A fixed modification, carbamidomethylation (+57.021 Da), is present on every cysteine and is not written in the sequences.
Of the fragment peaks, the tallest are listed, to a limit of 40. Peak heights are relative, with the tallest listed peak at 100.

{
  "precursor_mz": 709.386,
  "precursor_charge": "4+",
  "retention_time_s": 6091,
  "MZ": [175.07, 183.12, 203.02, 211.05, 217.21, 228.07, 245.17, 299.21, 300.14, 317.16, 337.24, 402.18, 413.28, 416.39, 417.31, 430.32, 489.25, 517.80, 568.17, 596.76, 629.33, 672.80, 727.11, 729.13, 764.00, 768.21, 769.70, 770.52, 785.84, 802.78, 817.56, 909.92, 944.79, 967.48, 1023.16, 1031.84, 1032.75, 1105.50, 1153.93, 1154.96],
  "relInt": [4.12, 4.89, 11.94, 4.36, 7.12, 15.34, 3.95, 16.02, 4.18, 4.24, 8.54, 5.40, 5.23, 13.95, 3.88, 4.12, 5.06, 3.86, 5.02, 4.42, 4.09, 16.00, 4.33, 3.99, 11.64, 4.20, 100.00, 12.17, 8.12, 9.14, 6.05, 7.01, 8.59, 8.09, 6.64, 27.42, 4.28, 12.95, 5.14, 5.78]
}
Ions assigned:
416.39 → y3 +LRK
944.79 → y9
672.80 → y13 2+
729.13 → y14 2+ +I
785.84 → y15 2+ +L
909.92 → y17 2+ +TF
967.48 → y18 2+ +D
1031.84 → y19 2+ +E
1105.50 → y20 2+ +F
1153.93 → y21 2+ +P
769.70 → y21 3+
802.78 → y22 3+ +V
228.07 → b2 +LN
299.21 → b3 +A
430.32 → b4 +M
413.28 → b4-NH3
417.31 → y3 13C
Candidate: LNAMVPFEDTFLISALKGDGIADLRK - almost certain, 99%
Modified residues: none | Formula: C128H208N32O38S | Matched intensity: 66% | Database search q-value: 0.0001 | Protein's organism: Methylorubrum extorquens | Neutral mass: 2833.515 Da | Residues whose order the peaks leave open: L1-N2, T10-F11, S14-K17, G18-D23, L24-K26

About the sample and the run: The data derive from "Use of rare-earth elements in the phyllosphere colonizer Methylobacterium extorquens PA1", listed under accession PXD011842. organism=Methylorubrum extorquens PA1. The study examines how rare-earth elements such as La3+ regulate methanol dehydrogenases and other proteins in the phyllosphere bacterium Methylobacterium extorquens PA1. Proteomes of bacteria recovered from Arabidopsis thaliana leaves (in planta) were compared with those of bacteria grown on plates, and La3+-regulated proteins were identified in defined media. The sample: strain: PA1; material: bacterial cells. The digest was prepared with trypsin. Precursors were fragmented using HCD; instrument: Orbitrap Fusion. The fragment scans are low resolution (about ±0.5 m/z).